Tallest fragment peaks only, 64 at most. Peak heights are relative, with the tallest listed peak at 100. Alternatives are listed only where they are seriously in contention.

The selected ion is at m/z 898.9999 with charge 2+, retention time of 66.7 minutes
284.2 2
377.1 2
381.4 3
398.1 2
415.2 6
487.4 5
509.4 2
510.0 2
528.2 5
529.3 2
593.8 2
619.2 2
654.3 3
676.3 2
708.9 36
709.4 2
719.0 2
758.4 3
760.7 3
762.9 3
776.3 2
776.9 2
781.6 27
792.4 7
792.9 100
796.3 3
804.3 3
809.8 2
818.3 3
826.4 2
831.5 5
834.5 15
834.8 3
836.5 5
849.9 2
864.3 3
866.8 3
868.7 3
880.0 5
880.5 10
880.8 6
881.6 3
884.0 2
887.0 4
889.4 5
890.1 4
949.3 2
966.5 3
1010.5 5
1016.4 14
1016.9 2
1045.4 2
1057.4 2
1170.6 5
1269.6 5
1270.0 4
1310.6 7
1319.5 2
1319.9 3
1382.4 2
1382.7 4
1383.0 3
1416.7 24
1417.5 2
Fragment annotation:
m/z 415.2: y4
m/z 528.2: y5 +L
m/z 781.6: y8 +PGV
m/z 966.5: y10 +GQ
m/z 1416.7: y15
m/z 708.9: y15^2+
m/z 792.9: y17^2+ +PA
m/z 381.4: b4
m/z 831.5: b9
m/z 1016.4: b11 +GQ
m/z 1170.6: b13 +PG
m/z 1269.6: b14 +V
m/z 1382.7: b15 +L
m/z 398.1: y4-NH3
m/z 890.1: prec-H2O^2+
m/z 529.3: y5 13C
First choice: LVPAPPANAGQPGVLPNGK
How sure: 0.99
Chemical formula: C81H133N23O23
Bonds covered: 7 of 18
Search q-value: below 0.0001
Protein: CHORD domain-containing protein (AB1Y20_005376, A0AB34J6B5)
Location: 93-111
Protein's organism: Prymnesium parvum

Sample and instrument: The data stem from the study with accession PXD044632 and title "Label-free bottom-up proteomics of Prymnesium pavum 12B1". The sample analysed here came from Prymnesium parvum. Experimental condition: strain: 12B1; material: lyophilized cell pellet; extract: tryptic peptides (urea/SDS lysate). Protease for the digest: trypsin. The spectra come from Orbitrap Fusion, and fragmentation was by CID. Expect fragment mass errors of up to 0.5 m/z.